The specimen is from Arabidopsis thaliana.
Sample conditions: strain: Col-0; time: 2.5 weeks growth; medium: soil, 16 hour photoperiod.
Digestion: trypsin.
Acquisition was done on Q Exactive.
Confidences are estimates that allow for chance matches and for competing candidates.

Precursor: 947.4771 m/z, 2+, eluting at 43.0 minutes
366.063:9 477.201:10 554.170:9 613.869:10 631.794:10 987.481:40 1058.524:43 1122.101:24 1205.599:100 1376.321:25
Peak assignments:
- y10, 1205.599
- y9, 1058.524
- y8, 987.481
- b4, 477.201
Leading candidate: SM(+15.99)LELVFAPAEEWISR
Chance of being right: 90%
Could also be: none in contention
Modifications: oxidation on M2; Calculated mass: 1892.9342 Da; Precursor error: +2.9 ppm; Matched intensity: 69%; Order not fixed by the main ion series: S1-E4, L5-V6, P9-R16